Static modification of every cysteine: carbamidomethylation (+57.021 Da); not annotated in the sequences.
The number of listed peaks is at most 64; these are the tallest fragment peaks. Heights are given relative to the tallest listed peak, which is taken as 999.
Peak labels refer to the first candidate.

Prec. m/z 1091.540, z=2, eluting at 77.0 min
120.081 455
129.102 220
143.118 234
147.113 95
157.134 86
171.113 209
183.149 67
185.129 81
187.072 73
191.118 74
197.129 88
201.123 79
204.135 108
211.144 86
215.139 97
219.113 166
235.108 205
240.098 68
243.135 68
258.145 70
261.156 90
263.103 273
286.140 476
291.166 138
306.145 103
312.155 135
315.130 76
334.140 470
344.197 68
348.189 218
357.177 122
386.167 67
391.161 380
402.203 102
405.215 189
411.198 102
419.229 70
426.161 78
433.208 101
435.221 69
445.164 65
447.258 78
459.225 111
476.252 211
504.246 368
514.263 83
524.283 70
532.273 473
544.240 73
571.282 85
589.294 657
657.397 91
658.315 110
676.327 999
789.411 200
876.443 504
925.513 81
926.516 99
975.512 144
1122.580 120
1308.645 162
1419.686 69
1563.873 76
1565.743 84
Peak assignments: immonium F 120.081, y1-H2O 129.102, a2 143.118, y1 147.113, int. AI-CO 157.134, b2 171.113, int. AI 185.129, int. GE 187.072, int. FA-CO 191.118, int. SI 201.123, y2 204.135, int. FA 219.113, int. DF-CO 235.108, int. IE 243.135, a3 258.145, int. DF 263.103, b3 286.140, y3 291.166, int. EQG 315.130, int. DFA 334.140, y4 348.189, int. PSGSG 386.167, a4 405.215, b4 433.208, y5 435.221, a5 476.252, b5 504.246, y6-H2O 514.263, y6 532.273, y7-H2O 571.282, y7 589.294, y8-H2O 658.315, y8 676.327, y9 789.411, y10 876.443, y11 975.512, y12 1122.580, y14 1308.645, y15-NH3 1419.686, y16 1565.743
Suggested sequence: GIDFAIEQGEFVSISGPSGSGK
Conf.: 99%
Molecular formula: C96H148N24O34
Bond coverage: 18 of 21
Protein: ABC transporter, ATP-binding protein (TDE_1852, Q73LL0)
Protein positions: 25-46
Species: Treponema denticola
Observed mass: 2181.065 Da
Stretches of unproven order: G1-I2, E7-Q8, G9-E10
Probable co-eluting peptide: ITFGVTPAGGGAILGPNPISVNK (2+), giving b2 215.139, y2 261.156, b4 419.229, y4 447.258, y6 657.397, y9 925.513

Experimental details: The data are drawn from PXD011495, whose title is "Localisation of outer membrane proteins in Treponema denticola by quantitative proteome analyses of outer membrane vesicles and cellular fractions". Species sampled: Treponema denticola ATCC 35405. Sample conditions: strain: ATCC 35405. The protein sample was treated with trypsin for digestion. Peptides were fragmented with HCD and the spectra were recorded on Q Exactive.